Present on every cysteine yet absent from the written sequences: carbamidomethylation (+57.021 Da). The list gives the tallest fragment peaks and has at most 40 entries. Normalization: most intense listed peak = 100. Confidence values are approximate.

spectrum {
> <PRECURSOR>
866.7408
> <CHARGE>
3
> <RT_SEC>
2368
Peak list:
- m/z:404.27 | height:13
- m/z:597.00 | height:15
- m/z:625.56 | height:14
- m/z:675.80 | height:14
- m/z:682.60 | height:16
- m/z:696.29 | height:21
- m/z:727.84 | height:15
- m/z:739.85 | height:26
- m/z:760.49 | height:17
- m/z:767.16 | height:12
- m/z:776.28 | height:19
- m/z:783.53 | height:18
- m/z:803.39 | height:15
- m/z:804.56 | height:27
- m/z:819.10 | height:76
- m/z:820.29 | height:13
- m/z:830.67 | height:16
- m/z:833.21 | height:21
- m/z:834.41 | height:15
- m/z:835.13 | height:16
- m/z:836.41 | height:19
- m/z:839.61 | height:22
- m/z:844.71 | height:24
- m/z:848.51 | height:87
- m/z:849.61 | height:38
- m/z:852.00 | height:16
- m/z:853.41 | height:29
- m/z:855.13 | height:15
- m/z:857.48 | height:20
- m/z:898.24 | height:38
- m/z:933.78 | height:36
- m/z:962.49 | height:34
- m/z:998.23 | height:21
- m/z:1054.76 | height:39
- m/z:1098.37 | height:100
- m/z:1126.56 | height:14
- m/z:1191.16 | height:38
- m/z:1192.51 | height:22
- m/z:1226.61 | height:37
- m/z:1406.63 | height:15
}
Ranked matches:
1) GTHEHGLM[+15.9949]SIIGGGDSASAAELSGEAK (98%)
Modified residues: oxidation on M8; Calculated mass: 2597.2028 Da; Matched intensity: 64%; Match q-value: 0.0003; Order taken from the database: G1-I10, S18-A19, A20-E21
Labelled peaks: 404.27 = y4 | 597.00 = b11(2+) | 625.56 = b12(2+) | 675.80 = y15(2+) | 682.60 = b14(2+) | 739.85 = b15(2+) | 760.49 = y17(2+) | 783.53 = b16(2+) | 804.56 = y8 | 819.10 = b17(2+) | 853.41 = b18-18(2+) | 857.48 = y9-18 | 898.24 = b19(2+) | 933.78 = b20(2+) or y20(2+) | 962.49 = y10 | 998.23 = b21(2+) | 1054.76 = b22(2+) | 1098.37 = b23(2+) | 1126.56 = b24(2+) | 1191.16 = b25(2+) | 1192.51 = b11 | 1226.61 = b26(2+) | 1406.63 = y16

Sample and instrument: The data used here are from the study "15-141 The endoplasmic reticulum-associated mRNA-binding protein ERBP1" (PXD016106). Source species: Trypanosoma brucei. The sample: material: bloodstream-form cells, affinity-purified protein complexes; extract: tandem affinity purification eluate. The proteins underwent trypsin digestion. The measurements used LTQ Orbitrap as the mass spectrometer and CID for fragmentation. Expect fragment mass errors of up to 0.5 m/z.